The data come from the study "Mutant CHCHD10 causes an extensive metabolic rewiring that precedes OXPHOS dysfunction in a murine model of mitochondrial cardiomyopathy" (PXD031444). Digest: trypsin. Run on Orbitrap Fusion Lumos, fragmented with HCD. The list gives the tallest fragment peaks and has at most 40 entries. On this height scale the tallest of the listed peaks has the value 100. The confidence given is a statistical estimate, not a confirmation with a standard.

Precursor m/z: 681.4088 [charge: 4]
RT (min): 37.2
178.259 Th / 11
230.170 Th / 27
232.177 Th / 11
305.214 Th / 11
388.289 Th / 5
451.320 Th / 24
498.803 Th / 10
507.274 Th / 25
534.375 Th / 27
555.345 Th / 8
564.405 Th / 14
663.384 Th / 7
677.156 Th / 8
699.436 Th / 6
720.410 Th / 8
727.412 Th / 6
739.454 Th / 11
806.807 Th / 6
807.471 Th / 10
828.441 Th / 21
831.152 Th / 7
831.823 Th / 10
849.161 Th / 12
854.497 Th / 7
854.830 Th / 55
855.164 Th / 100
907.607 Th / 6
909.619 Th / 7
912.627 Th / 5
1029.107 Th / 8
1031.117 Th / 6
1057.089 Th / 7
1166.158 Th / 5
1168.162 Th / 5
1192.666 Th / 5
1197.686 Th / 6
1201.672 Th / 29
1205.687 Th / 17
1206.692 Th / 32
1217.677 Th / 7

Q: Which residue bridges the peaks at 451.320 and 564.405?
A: The residue matching the gap of 113.085 is leucine or isoleucine (L/I), residue mass 113.084.

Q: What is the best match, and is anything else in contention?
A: {"(tmtpro)-SDGK(tmtpro)ISEQSDAK(tmtpro)LK(tmtpro)": 0.99}

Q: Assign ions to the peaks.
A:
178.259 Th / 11 [unassigned]
230.170 Th / 27 [unassigned]
232.177 Th / 11 [unassigned]
305.214 Th / 11 [whole tag]
388.289 Th / 5 [unassigned]
451.320 Th / 24 [y1]
498.803 Th / 10 [b4 2+]
507.274 Th / 25 [b2]
534.375 Th / 27 [y4 2+]
555.345 Th / 8 [b5 2+]
564.405 Th / 14 [y2]
663.384 Th / 7 [b7 2+]
677.156 Th / 8 [prec-NH3 4+]
699.436 Th / 6 [y7 2+]
720.410 Th / 8 [b12 3+]
727.412 Th / 6 [b8 2+]
739.454 Th / 11 [y12 3+]
806.807 Th / 6 [unassigned]
807.471 Th / 10 [y9 2+]
828.441 Th / 21 [b10 2+]
831.152 Th / 7 [unassigned]
831.823 Th / 10 [unassigned]
849.161 Th / 12 [unassigned]
854.497 Th / 7 [unassigned]
854.830 Th / 55 [unassigned]
855.164 Th / 100 [unassigned]
907.607 Th / 6 [unassigned]
909.619 Th / 7 [unassigned]
912.627 Th / 5 [unassigned]
1029.107 Th / 8 [unassigned]
1031.117 Th / 6 [unassigned]
1057.089 Th / 7 [unassigned]
1166.158 Th / 5 [unassigned]
1168.162 Th / 5 [unassigned]
1192.666 Th / 5 [unassigned]
1197.686 Th / 6 [unassigned]
1201.672 Th / 29 [unassigned]
1205.687 Th / 17 [unassigned]
1206.692 Th / 32 [unassigned]
1217.677 Th / 7 [unassigned]

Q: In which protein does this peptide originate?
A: ATP synthase F(1) complex subunit alpha, mitochondrial (Atp5f1a, Q03265), residues 528 to 541.

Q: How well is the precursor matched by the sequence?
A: The calculated m/z is 681.4077, so the error is +1.5 ppm.

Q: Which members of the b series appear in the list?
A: b2, b4, b5, b7, b8, b10 and b12.